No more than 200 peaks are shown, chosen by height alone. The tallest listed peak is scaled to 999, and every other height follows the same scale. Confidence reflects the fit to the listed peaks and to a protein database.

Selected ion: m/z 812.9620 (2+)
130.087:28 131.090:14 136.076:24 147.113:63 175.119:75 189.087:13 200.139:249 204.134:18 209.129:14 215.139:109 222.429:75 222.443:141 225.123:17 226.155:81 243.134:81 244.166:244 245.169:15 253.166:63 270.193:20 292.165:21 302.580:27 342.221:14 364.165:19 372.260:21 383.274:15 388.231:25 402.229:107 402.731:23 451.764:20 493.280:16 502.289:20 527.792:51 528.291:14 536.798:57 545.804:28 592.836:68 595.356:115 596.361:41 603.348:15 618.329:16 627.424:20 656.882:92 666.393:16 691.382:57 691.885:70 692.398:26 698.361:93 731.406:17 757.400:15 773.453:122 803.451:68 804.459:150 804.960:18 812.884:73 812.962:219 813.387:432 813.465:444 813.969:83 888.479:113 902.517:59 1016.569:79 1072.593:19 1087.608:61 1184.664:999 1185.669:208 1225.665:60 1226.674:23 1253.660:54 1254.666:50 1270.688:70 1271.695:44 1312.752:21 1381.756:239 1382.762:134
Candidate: LRIPDAHVTSYKPK (very strong)
Mods: none; Elemental formula: C74H121N21O20; Calculated mass: 1623.9097 Da; Explained intensity: 33%; Bonds covered: 11 of 13; Organism: Cajanus cajan; Precursor neutral mass: 1623.909 Da
Labelled peaks: 147.113 (y1), 244.166 (y2), 372.260 (y3), 270.193 (b2), 383.274 (b3), 595.356 (b5), 666.393 (b6), 803.451 (b7), 402.229 (b7^2), 902.517 (b8), 451.764 (b8^2), 502.289 (b9^2), 545.804 (b10^2), 1253.660 (b11), 1381.756 (b12), 691.382 (b12^2), 130.087 (y1-NH3), 226.155 (y2-H2O), 253.166 (b2-NH3), 493.280 (b9-H2O^2), 1072.593 (b10-H2O), 536.798 (b10-H2O^2), 618.329 (b11-H2O^2), 1225.665 (a11), 812.962 (p^2), 136.076 (Y immonium), 245.169 (y2 isotope), 402.731 (b7^2 isotope), 596.361 (b5 isotope), 691.885 (b12^2 isotope), 1226.674 (a11 isotope), 1254.666 (b11 isotope), 1382.762 (b12 isotope)

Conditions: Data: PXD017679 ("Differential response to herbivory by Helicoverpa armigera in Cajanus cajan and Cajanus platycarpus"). Source species: Cajanus cajan. Recorded for this sample: material: leaf. Proteins were subjected to digestion with trypsin. Acquisition instrument: Q Exactive HF.